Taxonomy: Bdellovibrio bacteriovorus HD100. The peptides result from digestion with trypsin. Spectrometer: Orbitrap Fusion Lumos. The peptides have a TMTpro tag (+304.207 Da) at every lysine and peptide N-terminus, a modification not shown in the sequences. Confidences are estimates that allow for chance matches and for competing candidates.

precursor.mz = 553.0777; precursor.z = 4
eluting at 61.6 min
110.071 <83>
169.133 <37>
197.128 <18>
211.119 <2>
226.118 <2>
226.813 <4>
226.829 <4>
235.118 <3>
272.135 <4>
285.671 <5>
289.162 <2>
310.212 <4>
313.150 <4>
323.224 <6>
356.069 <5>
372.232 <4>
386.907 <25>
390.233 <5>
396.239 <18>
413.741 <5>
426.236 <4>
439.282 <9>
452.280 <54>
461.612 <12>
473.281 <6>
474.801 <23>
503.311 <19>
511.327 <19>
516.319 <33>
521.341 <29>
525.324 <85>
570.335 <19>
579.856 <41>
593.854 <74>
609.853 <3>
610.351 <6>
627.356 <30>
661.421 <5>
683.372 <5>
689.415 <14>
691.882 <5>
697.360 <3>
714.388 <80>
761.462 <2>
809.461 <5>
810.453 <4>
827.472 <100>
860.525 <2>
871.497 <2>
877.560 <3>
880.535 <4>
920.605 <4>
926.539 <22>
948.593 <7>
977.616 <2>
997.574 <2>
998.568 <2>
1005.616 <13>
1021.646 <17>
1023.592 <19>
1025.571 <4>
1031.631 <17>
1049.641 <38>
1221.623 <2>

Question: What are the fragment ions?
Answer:
289.16,y2+
473.28,y4+
570.34,y5+
285.67,y5++
627.36,y6+
714.39,y7+
827.47,y8+
926.54,y9+
1023.59,y10+
877.56,b5+
439.28,b5++
948.59,b6+
474.80,b6++
1049.64,b7+
525.32,b7++
593.85,b8++
396.24,b8+++
461.61,b10+++
272.14,y2-NH3+
697.36,y7-NH3+
809.46,y8-H2O+
810.45,y8-NH3+
761.46,b4-NH3+
860.53,b5-NH3+
1031.63,b7-H2O+
516.32,b7-H2O++
920.61,a6+
1021.65,a7+
169.13,internal PV-CO
197.13,internal PV
226.12,internal GPA
235.12,internal HP
310.21,internal PVL
313.15,internal SGPA
110.07,imm H

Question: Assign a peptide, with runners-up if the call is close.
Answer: RVFAVATHPVLSGPAINR (prob. 99%)

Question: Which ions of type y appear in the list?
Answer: y2, y4, y5, y6, y7, y8, y9 and y10.

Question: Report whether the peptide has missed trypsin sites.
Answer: The enzyme failed to cut after R1, giving a count of 1.

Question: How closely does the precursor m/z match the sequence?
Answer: The deviation from the calculated m/z of 553.0777 is 0.0 ppm.

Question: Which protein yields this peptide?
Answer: Ribose-phosphate pyrophosphokinase (prs, Q6MJR5), residues 244 to 261.